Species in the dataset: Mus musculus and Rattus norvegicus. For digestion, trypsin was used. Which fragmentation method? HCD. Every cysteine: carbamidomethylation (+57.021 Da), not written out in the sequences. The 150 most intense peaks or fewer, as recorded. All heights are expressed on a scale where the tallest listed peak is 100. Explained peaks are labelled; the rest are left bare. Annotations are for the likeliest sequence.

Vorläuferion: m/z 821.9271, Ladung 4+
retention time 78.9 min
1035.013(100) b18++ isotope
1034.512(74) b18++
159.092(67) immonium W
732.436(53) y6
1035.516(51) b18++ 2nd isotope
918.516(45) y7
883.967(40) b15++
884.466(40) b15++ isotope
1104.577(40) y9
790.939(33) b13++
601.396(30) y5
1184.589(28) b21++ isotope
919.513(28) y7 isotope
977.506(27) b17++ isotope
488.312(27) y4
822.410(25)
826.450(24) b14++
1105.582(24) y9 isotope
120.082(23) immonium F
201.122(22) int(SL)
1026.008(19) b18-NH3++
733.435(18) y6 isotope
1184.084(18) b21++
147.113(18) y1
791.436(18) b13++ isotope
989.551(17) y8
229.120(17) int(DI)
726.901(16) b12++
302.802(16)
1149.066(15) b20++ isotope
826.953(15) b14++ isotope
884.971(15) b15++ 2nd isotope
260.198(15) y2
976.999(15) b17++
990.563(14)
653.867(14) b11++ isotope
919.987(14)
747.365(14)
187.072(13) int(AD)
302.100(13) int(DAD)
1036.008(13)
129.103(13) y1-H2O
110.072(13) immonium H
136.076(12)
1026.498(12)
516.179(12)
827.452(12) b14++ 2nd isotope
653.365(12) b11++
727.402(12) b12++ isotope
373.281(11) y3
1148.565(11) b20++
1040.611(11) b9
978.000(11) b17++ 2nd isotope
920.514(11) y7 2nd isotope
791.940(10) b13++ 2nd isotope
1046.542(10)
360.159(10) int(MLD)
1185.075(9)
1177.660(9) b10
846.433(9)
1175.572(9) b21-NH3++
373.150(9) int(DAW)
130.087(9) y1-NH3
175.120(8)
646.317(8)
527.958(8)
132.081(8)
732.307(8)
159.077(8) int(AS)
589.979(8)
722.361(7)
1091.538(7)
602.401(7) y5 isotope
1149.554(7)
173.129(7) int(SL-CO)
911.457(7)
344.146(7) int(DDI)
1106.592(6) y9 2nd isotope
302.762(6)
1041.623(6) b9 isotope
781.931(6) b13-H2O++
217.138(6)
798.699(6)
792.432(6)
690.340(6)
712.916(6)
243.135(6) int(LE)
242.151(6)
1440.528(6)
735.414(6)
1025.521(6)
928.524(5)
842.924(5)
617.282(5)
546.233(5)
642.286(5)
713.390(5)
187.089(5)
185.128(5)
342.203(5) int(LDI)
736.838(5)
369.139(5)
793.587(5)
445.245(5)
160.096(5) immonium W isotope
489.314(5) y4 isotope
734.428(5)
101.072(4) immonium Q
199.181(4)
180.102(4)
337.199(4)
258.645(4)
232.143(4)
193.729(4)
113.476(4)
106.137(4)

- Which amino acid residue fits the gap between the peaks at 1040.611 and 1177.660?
  The gap equals 137.049 and corresponds to histidine (H), which has a residue mass of 137.059.

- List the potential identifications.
  KRLEEASLLHQFQADADDIDAWMLDILK
Probability correct: 99%

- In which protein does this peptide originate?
  Spectrin beta chain, non-erythrocytic 1 (Sptbn1, Q62261, Mus musculus), residues 738 to 765; it is shared, with other genes numbering 1.

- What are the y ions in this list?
  y1, y2, y3, y4, y5, y6, y7, y8 and y9.

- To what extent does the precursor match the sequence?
  The calculated m/z equals 821.9210; accordingly, the error equals +7.5 ppm.

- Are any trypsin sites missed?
  2, located after K1 and R2.